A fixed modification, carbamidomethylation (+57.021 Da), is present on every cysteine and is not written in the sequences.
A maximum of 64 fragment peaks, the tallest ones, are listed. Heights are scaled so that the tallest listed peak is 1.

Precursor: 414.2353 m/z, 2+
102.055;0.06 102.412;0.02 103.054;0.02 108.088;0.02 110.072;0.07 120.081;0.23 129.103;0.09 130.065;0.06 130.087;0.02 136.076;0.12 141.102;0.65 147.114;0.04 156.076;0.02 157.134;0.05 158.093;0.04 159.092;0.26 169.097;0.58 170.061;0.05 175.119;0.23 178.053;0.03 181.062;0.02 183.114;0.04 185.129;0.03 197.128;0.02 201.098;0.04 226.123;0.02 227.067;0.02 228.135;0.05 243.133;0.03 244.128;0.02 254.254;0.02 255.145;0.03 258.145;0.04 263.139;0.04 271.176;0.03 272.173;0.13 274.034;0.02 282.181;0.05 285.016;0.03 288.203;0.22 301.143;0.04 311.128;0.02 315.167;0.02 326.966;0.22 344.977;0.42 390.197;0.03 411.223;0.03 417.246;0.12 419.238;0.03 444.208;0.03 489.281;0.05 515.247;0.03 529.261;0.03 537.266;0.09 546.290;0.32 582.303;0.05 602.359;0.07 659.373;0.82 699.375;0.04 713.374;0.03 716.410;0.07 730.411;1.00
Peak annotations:
175.119: y1 +R
288.203: y2 +L
417.246: y3 +E
546.290: y4 +E
659.373: y5 +L
730.411: y6 +A
169.097: b2 +PA
282.181: b3 +L
411.223: b4 +E
158.093: y1-17
271.176: y2-17
529.261: y4-17
141.102: a2
157.134: AL-28 internal
185.129: AL internal
243.133: LE internal
102.055: immonium E
Sequence: PALEELR
Confidence: confident
Mods: none
Molecular formula: C36H62N10O12
Calculated mass: 826.4549 Da
Precursor mass error: +1.4 ppm
Share of listed intensity explained: 60%
Bond coverage: 6 of 6
Source protein: 26S proteasome non-ATPase regulatory subunit 2 (PSMD2, Q13200)
Protein positions: 73-79
Measured neutral mass: 826.456 Da

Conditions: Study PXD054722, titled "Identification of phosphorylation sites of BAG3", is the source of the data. This one is from Homo sapiens. The study asks which BAG3 residues are phosphorylated by CaMKII, a kinase activated during proteasome inhibition. FLAG-tagged BAG3 was co-expressed in HEK293 cells with an empty Myc vector or with CaMKIIβ or CaMKIIδ (D-S) Myc constructs. BAG3 was then immunopurified and its phosphosites were mapped by LC-MS/MS. Sample conditions: strain: HEK293; material: cells; genotype: BAG3-FLAG + CaMKIIδ(D-S)-Myc overexpression; extract: anti-FLAG immunoprecipitate, BAG3 gel band, trypsin digest. The proteins were cleaved with trypsin. These are HCD spectra acquired on Q Exactive.